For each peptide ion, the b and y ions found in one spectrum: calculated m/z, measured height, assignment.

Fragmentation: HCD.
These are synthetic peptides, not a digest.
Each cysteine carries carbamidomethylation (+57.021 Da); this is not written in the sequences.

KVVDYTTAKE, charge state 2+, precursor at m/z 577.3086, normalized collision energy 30
148.060,12 "y1"
228.171,21 "b2"
276.155,40 "y2"
327.239,14 "b3"
347.193,14 "y3"
442.266,19 "b4"
448.240,12 "y4"
503.782,5 "b9++"
549.288,14 "y5"
605.329,7 "b5"
706.377,7 "b6"
712.351,26 "y6"
807.425,12 "b7"
827.378,30 "y7"
878.462,47 "b8"
926.447,100 "y8"
1006.557,5 "b9"
1025.515,37 "y9"

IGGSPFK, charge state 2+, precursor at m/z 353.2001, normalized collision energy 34
147.113,28 "y1"
171.113,6 "b2"
228.134,2 "b3"
294.181,25 "y2"
391.234,76 "y3"
478.266,12 "y4"
535.287,8 "y5"
592.309,100 "y6"

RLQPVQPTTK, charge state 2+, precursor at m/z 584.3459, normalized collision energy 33
147.113,13 "y1"
248.160,29 "y2"
270.192,2 "b2"
297.690,9 "b5++"
349.208,4 "y3"
361.719,7 "b6++"
398.251,27 "b3"
410.245,2 "b7++"
446.261,36 "y4"
594.372,35 "b5"
722.431,100 "b6"
770.441,7 "y7"
920.531,16 "b8"
1021.579,7 "b9"

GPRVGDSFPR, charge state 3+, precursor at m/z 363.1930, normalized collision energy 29
136.589,7 "y2++"
155.081,2 "b2"
156.095,1 "b3++"
175.119,35 "y1"
210.124,2 "y3++"
234.140,4 "b5++"
272.172,100 "y2"
291.653,3 "b6++"
311.183,9 "b3"
335.169,2 "b7++"
410.251,4 "b4"
419.240,16 "y3"
506.272,23 "y4"
515.775,3 "y9++"
582.299,31 "b6"
621.299,4 "y5"
669.331,25 "b7"
678.321,2 "y6"

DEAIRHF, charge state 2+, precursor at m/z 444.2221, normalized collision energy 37
166.086,19 "y1"
245.077,61 "b2"
286.669,4 "y4++"
303.145,34 "y2"
316.114,12 "b3"
322.187,11 "y5++"
361.683,1 "b6++"
386.709,3 "y6++"
429.198,1 "b4"
459.246,34 "y3"
572.330,49 "y4"
585.299,21 "b5"
643.367,100 "y5"
722.358,5 "b6"
772.410,5 "y6"

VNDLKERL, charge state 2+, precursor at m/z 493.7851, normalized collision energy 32
132.102,2 "y1"
214.119,24 "b2"
273.174,6 "y4++"
288.203,13 "y2"
329.146,43 "b3"
329.716,22 "y5++"
387.229,27 "y6++"
417.246,41 "y3"
428.238,8 "b7++"
442.230,1 "b4"
444.251,100 "y7++"
545.341,78 "y4"
658.425,60 "y5"
699.367,1 "b6"
773.452,81 "y6"
887.495,50 "y7"

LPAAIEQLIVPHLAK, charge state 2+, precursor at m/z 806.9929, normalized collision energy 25
147.113,6 "y1"
211.144,10 "b2"
218.150,7 "y2"
282.181,6 "b3"
331.234,10 "y3"
353.218,34 "b4"
466.302,28 "b5"
468.293,6 "y4"
565.346,100 "y5"
595.345,17 "b6"
630.887,5 "y11++"
641.880,11 "b12++"
664.414,44 "y6"
698.422,16 "b13++"
701.924,7 "y13++"
723.404,23 "b7"
733.940,16 "b14++"
750.451,80 "y14++"
777.498,37 "y7"
836.488,31 "b8"
890.582,26 "y8"
949.572,29 "b9"
1018.641,21 "y9"
1048.640,44 "b10"
1147.683,43 "y10"
1260.767,17 "y11"
1331.805,7 "y12"
1395.836,6 "b13"
1402.842,11 "y13"

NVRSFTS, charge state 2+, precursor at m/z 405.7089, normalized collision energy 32
106.050,100 "y1"
207.098,25 "y2"
214.119,16 "b2"
370.220,28 "b3"
457.252,46 "b4"
597.299,57 "y5"
604.320,86 "b5"
696.367,24 "y6"
705.368,26 "b6"